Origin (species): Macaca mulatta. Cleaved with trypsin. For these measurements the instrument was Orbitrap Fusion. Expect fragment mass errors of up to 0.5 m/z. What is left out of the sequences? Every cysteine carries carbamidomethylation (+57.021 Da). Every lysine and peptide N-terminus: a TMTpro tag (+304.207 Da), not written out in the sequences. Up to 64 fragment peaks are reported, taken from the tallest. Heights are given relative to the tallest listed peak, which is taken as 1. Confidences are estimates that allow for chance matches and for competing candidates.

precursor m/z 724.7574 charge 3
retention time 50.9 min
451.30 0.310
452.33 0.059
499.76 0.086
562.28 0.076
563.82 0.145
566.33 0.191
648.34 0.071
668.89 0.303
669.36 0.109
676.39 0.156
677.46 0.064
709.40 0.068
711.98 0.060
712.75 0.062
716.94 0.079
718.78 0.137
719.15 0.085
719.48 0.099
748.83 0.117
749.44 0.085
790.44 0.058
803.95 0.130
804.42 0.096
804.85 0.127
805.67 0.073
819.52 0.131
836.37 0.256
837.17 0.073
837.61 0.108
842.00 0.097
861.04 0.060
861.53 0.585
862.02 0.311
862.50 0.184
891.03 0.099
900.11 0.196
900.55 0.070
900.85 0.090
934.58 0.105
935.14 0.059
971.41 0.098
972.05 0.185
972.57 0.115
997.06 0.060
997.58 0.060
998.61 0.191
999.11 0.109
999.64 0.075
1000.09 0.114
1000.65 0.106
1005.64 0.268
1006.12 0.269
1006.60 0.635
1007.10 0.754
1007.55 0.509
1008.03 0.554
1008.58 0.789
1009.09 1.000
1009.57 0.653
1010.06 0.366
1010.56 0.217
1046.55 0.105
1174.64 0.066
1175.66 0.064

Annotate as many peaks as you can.
  451.30 y1
  566.33 y2
  998.61 y3
  563.82 y4++
  668.89 y6++
  748.83 y7++
  891.03 y10++
  562.28 b3
  676.39 b4
  836.37 b5
  1046.55 b7
  1174.64 b8
  803.95 b9++
  861.53 b10++
  648.34 a4
  499.76 y3++ or y7+++
  718.78 prec-H2O+++
  452.33 y1 M+1
  677.46 b4 M+1

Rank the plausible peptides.
  SGINCPIQKDK | very high

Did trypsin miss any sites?
missed=1; after K9.